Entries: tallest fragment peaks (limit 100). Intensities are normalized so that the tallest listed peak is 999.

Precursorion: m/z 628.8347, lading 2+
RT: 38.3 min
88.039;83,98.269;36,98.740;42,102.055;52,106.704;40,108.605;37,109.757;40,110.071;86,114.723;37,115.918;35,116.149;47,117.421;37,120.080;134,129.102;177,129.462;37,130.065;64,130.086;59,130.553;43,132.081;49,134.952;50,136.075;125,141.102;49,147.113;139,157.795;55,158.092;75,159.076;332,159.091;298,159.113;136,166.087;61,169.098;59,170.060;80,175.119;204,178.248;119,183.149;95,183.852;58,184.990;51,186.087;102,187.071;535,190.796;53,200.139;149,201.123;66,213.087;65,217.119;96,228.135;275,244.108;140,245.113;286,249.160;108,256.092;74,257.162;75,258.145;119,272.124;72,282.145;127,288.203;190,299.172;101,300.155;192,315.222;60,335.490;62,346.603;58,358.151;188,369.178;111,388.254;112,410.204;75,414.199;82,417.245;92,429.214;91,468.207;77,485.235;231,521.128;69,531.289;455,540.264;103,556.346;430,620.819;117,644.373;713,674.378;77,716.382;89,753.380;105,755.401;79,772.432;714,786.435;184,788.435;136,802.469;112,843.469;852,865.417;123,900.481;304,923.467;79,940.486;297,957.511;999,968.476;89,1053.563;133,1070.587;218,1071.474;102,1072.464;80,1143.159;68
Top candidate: DALNAQINELR
Probability: 99%
PTMs: none
Theoretical neutral mass: 1255.6521 Da
Precursor error: +2.2 ppm
Share of listed intensity explained: 53%
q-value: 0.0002
Precursor neutral mass: 1255.655 Da
Peak labels: 88.039 a1, 102.055 imm E, 158.092 y1-NH3, 159.076 a2, 175.119 y1, 186.087 NA internal, 187.071 b2, 200.139 LN-CO internal, 228.135 LN internal, 282.145 b3-H2O, 288.203 y2, 299.172 ALN internal, 300.155 b3, 414.199 b4, 417.245 y3, 468.207 b5-NH3, 485.235 b5, 531.289 y4, 644.373 y5, 755.401 y6-NH3, 772.432 y6, 843.469 y7, 940.486 y8-NH3, 957.511 y8, 1053.563 y9-NH3, 1070.587 y9

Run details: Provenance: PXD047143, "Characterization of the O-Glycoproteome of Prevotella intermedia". Species sampled: Prevotella intermedia ATCC 25611 = DSM 20706. Conditions of this sample: strain: ATCC 25611. The proteins underwent trypsin digestion. Which instrument? Orbitrap Fusion Lumos.